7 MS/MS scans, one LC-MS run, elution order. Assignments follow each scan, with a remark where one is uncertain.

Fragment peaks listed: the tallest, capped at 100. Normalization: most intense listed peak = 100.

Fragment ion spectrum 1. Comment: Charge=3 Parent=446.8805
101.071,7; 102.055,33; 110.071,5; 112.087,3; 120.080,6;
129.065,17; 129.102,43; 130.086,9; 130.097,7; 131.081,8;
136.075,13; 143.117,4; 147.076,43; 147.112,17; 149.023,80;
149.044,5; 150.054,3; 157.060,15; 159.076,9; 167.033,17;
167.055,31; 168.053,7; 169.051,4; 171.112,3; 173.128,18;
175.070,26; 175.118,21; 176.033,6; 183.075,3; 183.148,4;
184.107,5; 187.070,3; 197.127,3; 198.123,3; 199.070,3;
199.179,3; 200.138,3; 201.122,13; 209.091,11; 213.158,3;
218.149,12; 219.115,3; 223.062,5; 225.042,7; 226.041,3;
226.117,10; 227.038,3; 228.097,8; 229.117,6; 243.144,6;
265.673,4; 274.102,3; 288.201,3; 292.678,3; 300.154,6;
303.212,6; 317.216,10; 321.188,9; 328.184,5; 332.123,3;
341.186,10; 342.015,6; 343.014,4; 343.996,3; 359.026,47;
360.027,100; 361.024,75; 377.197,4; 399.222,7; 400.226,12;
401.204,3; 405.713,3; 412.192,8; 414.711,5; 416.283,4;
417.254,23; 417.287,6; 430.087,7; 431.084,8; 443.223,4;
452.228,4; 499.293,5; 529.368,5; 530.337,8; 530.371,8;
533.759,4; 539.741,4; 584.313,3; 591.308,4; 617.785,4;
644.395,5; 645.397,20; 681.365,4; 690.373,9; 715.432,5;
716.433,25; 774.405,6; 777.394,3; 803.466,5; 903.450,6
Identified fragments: no assignments
Match: unknown

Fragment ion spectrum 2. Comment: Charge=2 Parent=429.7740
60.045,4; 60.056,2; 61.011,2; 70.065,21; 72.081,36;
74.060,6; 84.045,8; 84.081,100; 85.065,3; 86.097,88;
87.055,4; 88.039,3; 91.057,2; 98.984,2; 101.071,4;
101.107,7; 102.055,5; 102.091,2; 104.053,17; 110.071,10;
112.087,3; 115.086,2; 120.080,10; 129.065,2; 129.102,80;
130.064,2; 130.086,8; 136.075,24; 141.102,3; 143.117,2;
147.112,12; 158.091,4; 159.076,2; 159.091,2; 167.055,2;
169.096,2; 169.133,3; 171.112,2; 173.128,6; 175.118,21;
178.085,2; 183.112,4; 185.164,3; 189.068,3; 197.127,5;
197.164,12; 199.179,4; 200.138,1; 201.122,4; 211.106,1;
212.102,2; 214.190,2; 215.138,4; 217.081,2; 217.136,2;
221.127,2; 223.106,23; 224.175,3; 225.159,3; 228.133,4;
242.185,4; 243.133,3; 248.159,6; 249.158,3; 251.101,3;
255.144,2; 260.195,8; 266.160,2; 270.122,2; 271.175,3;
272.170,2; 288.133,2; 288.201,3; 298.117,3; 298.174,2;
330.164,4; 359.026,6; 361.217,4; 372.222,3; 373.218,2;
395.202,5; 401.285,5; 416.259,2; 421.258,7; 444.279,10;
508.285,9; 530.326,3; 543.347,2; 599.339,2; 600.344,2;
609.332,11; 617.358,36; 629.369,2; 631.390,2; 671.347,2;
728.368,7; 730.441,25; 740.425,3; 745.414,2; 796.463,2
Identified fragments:
60.045 imm. S
84.045 imm. E-H2O
84.081 imm. K-NH3
86.097 imm. L/I
101.107 a1+
102.055 imm. E
112.087 imm. R-NH3
158.091 y1-NH3+
175.118 y1+
214.190 a2+
224.175 b2-H2O+
225.159 b2-NH3+
242.185 b2+
271.175 y2-NH3+
288.201 y2+
330.164 internal LSE
401.285 y3+
421.258 prec-NH3++
530.326 y4+
617.358 y5+
730.441 y6+
Match: KLSELLR 80%; else KLSELIR 15%

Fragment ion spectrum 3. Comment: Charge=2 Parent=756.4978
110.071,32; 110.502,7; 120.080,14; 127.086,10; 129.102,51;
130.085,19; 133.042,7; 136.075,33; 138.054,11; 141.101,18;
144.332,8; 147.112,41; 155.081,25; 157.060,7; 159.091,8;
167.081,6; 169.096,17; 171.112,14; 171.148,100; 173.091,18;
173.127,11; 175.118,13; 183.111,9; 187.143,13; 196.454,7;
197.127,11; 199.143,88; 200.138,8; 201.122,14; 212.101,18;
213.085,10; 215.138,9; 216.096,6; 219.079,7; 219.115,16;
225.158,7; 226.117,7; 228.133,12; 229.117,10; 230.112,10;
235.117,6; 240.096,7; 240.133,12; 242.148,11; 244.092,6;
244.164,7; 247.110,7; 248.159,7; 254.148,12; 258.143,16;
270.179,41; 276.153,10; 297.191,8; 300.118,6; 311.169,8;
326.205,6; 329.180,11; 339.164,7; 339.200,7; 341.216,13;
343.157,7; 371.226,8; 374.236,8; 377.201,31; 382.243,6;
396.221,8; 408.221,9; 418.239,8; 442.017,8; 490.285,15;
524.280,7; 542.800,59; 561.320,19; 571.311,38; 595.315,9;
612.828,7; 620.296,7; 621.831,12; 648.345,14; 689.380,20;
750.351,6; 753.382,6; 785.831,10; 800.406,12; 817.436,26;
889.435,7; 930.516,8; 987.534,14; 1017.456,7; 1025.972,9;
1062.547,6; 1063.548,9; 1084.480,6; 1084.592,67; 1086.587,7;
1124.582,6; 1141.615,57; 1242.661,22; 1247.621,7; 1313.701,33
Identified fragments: no assignments
Match: no confident match

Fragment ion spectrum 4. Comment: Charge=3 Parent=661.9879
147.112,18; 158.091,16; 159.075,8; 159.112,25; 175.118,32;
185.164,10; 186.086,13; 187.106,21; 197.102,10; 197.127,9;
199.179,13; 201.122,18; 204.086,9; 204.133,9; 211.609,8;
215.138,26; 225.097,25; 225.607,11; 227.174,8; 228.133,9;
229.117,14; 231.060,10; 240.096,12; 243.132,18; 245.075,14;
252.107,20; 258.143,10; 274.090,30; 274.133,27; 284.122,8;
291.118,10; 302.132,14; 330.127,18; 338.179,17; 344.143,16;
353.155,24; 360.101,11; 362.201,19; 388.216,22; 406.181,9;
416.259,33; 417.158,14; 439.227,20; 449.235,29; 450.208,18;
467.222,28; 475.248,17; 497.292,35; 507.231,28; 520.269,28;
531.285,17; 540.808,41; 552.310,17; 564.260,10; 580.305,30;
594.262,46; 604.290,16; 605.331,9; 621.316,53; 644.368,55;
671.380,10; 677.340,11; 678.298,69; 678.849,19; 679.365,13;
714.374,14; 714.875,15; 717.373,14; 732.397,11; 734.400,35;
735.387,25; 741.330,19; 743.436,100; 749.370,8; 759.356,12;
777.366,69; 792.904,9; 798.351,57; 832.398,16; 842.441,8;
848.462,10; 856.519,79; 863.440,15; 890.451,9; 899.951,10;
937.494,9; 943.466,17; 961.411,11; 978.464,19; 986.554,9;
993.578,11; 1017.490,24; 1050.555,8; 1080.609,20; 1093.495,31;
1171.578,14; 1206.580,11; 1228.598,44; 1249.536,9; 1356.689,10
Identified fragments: no assignments
Match: no confident match
Part of the spectrum fits: VSDVDIKGPEIDIESPSGK (3+, m/z 662.34): y1+ 147.112, b2+ 187.106, y2+ 204.133, b3+ 302.132, y4+ 388.216, y5+ 475.248, y6+ 604.290, y7+ 717.373, y11+ 1171.578, y12+ 1228.598

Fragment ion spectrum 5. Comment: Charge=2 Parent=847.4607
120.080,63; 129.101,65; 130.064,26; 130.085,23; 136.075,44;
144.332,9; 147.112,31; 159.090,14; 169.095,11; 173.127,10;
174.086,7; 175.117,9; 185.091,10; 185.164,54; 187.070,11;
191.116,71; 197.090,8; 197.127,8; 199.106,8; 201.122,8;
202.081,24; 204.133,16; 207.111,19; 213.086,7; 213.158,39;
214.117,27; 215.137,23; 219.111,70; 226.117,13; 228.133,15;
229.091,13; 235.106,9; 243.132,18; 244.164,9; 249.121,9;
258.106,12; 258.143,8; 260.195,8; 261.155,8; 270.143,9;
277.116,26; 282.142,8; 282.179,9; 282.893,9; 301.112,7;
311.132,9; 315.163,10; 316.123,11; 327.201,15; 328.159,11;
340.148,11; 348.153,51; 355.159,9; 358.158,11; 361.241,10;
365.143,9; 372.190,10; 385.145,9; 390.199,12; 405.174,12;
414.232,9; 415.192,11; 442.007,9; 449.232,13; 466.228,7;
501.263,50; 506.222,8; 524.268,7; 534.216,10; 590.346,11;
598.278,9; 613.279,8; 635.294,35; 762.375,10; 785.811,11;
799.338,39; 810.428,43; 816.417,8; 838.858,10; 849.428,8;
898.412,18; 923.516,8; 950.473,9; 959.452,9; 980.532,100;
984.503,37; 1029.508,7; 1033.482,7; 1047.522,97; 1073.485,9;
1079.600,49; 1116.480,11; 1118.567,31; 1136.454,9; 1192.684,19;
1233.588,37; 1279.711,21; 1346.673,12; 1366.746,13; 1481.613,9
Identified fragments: no assignments
Match: no confident match
Part of the spectrum fits: AFELDAPTTIGESTNK (2+, m/z 847.42): y1+ 147.112, b2+ 219.111, y2+ 261.155, b3+ 348.153, y4+ 449.232, y8+ 849.428, y9+ 950.473, y11+ 1118.567, y12+ 1233.588, y13+ 1346.673

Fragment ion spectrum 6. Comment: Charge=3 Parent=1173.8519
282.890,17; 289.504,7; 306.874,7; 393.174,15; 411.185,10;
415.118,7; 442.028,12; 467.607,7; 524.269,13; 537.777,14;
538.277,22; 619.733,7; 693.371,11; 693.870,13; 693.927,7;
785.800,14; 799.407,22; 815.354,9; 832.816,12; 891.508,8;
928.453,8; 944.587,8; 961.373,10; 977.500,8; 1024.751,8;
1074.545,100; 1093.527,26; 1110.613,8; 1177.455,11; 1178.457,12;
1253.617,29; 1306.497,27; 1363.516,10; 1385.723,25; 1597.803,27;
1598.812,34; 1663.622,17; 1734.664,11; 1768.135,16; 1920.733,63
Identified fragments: no assignments
Match: unidentified

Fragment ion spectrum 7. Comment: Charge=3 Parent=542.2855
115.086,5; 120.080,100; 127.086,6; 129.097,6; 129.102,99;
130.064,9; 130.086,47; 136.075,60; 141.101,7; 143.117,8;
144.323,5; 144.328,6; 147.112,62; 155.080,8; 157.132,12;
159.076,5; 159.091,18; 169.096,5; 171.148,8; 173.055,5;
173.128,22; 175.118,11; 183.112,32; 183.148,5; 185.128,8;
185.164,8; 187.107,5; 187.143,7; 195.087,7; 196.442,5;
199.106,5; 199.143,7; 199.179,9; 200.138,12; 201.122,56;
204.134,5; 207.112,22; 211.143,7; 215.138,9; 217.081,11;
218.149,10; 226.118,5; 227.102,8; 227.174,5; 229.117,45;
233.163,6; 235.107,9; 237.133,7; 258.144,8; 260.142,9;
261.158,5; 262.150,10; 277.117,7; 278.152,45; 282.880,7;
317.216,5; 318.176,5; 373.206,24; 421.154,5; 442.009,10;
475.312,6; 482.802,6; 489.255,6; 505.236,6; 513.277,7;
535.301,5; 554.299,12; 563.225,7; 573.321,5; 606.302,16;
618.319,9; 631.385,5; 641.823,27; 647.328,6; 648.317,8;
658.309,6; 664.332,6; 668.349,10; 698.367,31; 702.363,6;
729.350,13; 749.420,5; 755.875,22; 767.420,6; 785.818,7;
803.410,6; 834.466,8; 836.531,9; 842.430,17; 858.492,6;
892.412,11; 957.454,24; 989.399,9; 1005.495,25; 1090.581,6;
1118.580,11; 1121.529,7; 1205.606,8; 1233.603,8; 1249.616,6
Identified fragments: no assignments
Match: unidentified

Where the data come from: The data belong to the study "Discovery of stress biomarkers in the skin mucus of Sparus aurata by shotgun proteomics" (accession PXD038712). Organism of origin: Sparus aurata. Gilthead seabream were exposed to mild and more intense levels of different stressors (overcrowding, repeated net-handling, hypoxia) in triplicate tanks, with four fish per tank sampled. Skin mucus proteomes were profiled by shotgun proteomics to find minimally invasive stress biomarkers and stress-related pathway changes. Recorded for this sample: material: skin mucus; treatment: hypoxia. Proteolysis: trypsin. Instrument for these spectra: Q Exactive.